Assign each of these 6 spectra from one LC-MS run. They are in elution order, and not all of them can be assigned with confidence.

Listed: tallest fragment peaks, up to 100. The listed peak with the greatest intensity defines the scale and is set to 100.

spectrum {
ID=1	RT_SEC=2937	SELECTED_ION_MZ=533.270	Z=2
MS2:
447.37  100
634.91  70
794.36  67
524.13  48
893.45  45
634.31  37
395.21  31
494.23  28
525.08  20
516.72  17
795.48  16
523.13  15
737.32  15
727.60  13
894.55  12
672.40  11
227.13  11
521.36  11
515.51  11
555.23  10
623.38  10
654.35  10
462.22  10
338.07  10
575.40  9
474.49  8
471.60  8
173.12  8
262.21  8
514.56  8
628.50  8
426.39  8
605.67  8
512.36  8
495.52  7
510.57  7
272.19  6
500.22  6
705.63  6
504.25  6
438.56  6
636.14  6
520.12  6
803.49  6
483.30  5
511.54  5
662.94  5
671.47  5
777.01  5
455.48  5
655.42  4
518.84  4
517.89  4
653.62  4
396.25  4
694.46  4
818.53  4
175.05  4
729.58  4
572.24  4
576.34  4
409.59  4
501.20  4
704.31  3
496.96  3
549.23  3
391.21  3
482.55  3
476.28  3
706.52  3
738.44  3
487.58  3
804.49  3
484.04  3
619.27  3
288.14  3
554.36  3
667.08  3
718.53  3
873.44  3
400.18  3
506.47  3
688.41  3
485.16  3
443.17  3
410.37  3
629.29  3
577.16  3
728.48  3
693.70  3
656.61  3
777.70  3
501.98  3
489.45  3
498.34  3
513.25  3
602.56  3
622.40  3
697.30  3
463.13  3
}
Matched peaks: y1 +R at 175.05, y2 +Y at 338.07, y3 +G at 395.21, y4 +V at 494.23, y5 +E at 623.38, y6 +N at 737.32, y7 +G at 794.36, y8 +V at 893.45, y8²⁺ at 447.37, b2 +TA at 173.12, b3 +V at 272.19, b5 +GN at 443.17, b6 +E at 572.24, y4-H2O at 476.28, b6-NH3 at 555.23, b7-NH3 at 654.35, b9-H2O at 873.44, prec-H2O²⁺ at 524.13, y3+i at 396.25, b7-NH3+i at 655.42, y6+i at 738.44, y7+i at 795.48, y8+i at 894.55
Potential peptides:
1. TAVGNEVGYR [99%]
Molecular formula: C45H72N14O16 | Calculated mass: 1064.5251 Da

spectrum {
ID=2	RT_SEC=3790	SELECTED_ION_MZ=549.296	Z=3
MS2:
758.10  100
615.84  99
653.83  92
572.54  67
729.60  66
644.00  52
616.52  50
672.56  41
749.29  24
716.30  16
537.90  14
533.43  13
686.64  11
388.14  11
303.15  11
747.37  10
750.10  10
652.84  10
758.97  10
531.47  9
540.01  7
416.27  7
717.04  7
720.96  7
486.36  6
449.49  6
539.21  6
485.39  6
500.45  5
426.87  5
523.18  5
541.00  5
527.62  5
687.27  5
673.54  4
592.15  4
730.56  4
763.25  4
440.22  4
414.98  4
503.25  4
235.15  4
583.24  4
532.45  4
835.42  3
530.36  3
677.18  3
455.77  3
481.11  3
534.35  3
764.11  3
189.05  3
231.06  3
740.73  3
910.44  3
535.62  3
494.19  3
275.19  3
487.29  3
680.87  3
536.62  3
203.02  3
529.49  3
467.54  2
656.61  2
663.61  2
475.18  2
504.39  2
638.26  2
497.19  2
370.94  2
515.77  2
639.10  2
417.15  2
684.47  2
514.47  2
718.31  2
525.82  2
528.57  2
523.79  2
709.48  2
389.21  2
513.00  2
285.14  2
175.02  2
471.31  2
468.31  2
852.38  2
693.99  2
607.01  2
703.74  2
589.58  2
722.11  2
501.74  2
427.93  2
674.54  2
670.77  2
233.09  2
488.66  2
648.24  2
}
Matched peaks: y11²⁺ at 572.54, y14²⁺ +NLS at 729.60, y15²⁺ +G at 758.10, b2 +MG at 189.05, b5 +NLS at 503.25, y2 or b3 at 303.15, y7²⁺ or a4 at 388.14, y12²⁺ or b13²⁺ at 615.84, y13²⁺ or b14²⁺ at 672.56, y15-H2O²⁺ or y15-NH3²⁺ at 749.29
Potential peptides:
1. MGNLSPLTGSSGQIRK [99%]
Molecular formula: C68H120N22O23S | Calculated mass: 1644.8617 Da | Taxon: Pisum sativum

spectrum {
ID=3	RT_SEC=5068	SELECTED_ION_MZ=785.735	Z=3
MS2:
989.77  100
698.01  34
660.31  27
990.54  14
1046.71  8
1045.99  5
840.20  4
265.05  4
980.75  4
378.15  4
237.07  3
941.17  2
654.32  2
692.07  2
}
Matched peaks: y14²⁺ at 840.20, y16²⁺ +SD at 941.17, y17²⁺ +P at 989.77, y18²⁺ +L at 1045.99, y18³⁺ at 698.01, b2 +TY at 265.05, b3 +L at 378.15, y17-H2O²⁺ at 980.75, a2 at 237.07, y17³⁺ or b6-NH3 at 660.31
Potential peptides:
1. TYLPSDTPAPLAYYRQEELK [60%]

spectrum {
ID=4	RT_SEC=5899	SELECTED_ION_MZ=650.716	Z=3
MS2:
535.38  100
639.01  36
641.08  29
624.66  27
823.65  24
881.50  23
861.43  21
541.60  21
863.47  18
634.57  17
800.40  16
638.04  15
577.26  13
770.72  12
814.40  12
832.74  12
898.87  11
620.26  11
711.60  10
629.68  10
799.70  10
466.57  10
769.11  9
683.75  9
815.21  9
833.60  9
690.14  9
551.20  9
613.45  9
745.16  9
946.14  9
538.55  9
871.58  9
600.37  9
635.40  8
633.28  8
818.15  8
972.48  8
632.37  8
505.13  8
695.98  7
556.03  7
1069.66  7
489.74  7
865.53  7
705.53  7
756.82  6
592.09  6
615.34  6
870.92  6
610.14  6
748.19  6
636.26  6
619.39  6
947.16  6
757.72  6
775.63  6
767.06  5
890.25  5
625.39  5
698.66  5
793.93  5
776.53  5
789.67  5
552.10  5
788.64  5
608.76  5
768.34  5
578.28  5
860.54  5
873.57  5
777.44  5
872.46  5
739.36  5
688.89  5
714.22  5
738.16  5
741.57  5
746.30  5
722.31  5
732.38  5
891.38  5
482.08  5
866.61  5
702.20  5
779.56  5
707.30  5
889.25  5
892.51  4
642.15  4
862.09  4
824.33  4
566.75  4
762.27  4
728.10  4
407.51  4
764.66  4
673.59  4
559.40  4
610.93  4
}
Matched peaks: y5 at 615.34, y8 +PYP at 972.48, y9 +P at 1069.66, y9²⁺ at 535.38, y15²⁺ at 861.43, b7 at 768.34, b8 +L at 881.50, b10²⁺ +PP at 538.55, b11²⁺ +Y at 620.26, b5-NH3 at 551.20
Potential peptides:
1. EVNKPLSLPPYPELILK [98%]
Molecular formula: C93H152N20O25 | Calculated mass: 1949.1238 Da

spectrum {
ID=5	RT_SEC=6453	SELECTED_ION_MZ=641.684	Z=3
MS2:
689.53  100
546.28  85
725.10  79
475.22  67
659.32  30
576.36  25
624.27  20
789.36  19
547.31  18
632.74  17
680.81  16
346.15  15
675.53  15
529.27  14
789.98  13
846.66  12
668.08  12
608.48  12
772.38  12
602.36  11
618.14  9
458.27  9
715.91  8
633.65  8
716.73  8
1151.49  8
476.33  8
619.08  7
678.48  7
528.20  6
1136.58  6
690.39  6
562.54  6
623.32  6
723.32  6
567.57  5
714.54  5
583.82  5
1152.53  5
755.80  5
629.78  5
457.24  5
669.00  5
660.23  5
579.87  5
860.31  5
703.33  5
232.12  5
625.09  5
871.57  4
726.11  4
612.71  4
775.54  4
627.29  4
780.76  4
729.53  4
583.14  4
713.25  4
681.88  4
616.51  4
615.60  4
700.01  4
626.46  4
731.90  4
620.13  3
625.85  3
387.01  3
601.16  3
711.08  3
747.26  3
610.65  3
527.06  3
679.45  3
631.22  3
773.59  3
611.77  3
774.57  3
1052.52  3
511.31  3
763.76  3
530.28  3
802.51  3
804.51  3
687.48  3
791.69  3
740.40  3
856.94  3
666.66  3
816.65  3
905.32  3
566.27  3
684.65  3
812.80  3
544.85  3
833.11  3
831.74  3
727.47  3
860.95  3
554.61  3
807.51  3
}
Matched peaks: y2 +GR at 232.12, y3 +N at 346.15, y4 +E at 475.22, y5 +A at 546.28, y6 +L at 659.32, y7 +L at 772.38, y8 +V at 871.57, y10²⁺ +FL at 566.27, b9 at 1052.52, b10 +V at 1151.49, b10²⁺ at 576.36, b11²⁺ +L at 632.74, b12²⁺ +L at 689.53, b13²⁺ +A at 725.10, b14²⁺ +E at 789.36, b15²⁺ +N at 846.66, y4-H2O at 457.24, y5-H2O at 528.20, y5-NH3 at 529.27, b13-H2O²⁺ at 715.91, b11-NH3²⁺ or b11-H2O²⁺ at 624.27, b12-NH3²⁺ or b12-H2O²⁺ at 680.81, y4+i at 476.33, y5-NH3+i at 530.28, y5+i at 547.31, b10+i at 1152.53
Potential peptides:
1. FSDVTKNFLVLLAENGR [99%]
Molecular formula: C87H139N23O26 | Calculated mass: 1922.0262 Da | Taxon: Pisum sativum

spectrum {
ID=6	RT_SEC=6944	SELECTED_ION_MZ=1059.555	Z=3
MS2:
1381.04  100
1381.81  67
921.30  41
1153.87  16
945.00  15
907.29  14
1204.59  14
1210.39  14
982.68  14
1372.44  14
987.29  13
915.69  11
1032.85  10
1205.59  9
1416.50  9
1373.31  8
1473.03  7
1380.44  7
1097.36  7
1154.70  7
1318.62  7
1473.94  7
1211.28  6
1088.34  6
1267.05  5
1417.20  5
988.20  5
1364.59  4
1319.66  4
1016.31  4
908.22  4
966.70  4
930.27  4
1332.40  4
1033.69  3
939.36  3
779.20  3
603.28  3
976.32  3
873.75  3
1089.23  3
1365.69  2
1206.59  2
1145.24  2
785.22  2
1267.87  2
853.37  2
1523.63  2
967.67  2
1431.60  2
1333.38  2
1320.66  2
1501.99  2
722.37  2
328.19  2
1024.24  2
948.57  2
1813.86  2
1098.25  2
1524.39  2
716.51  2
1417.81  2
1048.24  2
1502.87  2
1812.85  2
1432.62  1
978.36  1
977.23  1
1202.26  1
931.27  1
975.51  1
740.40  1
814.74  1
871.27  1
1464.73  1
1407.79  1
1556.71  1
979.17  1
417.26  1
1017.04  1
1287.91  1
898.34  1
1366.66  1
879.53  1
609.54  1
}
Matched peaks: y5 at 603.28, y10 at 1204.59, y11 +N at 1318.62, y13²⁺ +HL at 785.22, y15²⁺ +PF at 907.29, y17²⁺ +NH at 1032.85, y18²⁺ +E at 1097.36, y19²⁺ +L at 1153.87, y20²⁺ +L at 1210.39, y21²⁺ +L at 1267.05, y22²⁺ +M at 1332.40, y23²⁺ +P at 1381.04, y24²⁺ +A at 1416.50, y25²⁺ +L at 1473.03, y25³⁺ at 982.68, b12 at 1364.59, b15²⁺ +PFH at 873.75, b16²⁺ +L at 930.27, b17²⁺ +N at 987.29, y23³⁺ or b16-H2O²⁺ at 921.30, y10+i at 1205.59, y11+i at 1319.66, b12+i at 1365.69
Potential peptides:
1. MTLAPMLLLENHPFHLNPNNYISEIVR [99%]
Molecular formula: C144H226N38O39S2 | Calculated mass: 3175.6311 Da | Taxon: Pisum sativum

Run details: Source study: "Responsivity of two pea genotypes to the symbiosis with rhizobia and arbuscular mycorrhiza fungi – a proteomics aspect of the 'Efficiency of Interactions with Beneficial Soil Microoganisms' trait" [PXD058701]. Organism of origin: Lathyrus oleraceus. Recorded for this sample: strain: k-3358 (low responsive); material: root; treatment: non-inoculated control; time: 4 weeks growth; medium: non-sterile soil. Proteolysis was carried out with trypsin. Acquired on LTQ Orbitrap with CID. Fragment m/z values are accurate only to about 0.5.